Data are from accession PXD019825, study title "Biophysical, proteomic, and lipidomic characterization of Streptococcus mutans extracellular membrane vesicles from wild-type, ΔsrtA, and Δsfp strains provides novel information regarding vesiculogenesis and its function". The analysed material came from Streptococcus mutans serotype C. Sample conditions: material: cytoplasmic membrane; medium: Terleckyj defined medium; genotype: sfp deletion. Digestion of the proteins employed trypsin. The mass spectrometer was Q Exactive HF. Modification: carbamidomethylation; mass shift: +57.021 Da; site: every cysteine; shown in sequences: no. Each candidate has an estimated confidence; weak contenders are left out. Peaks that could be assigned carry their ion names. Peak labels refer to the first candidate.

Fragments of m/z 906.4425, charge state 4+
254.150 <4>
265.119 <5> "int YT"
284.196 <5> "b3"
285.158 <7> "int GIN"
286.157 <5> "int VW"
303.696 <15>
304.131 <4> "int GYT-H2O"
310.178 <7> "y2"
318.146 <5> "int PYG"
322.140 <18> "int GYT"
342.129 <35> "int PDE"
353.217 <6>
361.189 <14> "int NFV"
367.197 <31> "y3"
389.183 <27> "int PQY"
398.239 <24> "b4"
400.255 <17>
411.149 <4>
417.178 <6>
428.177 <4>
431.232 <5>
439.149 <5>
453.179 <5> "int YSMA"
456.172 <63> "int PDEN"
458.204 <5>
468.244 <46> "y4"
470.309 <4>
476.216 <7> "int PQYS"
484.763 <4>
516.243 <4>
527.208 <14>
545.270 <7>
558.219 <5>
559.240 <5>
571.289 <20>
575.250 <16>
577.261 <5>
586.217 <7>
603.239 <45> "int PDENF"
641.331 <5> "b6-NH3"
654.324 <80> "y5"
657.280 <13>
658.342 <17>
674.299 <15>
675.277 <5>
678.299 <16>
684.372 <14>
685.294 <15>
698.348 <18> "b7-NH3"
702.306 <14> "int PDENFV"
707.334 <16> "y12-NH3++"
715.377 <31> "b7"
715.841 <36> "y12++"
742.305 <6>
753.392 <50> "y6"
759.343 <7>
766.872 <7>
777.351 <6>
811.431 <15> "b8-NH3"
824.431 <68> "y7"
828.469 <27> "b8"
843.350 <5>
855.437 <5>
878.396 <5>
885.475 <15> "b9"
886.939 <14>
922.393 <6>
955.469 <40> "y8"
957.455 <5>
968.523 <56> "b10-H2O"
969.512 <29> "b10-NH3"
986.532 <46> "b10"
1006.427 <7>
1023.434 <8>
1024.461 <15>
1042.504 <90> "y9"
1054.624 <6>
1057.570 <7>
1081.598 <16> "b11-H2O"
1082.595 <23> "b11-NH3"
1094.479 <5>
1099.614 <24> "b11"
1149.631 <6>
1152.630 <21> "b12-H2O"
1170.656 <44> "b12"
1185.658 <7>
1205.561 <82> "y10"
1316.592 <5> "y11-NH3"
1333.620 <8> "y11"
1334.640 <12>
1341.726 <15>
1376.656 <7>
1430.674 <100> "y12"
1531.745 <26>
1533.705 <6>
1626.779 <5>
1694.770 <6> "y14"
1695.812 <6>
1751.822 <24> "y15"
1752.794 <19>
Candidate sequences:
#1 LGINPYGLGTIAPDENFVGYTPQYSMAVWTGYK - 0.99
Modified residues: none; Chemical formula: C169H244N38O49S; Calculated mass: 3621.7490 Da; Explained intensity: 74%; Protein: Penicillin-binding protein PBP1A (pbp1a, A0AAX1K0V0); Protein positions: 605-637; Taxon: Streptococcus mutans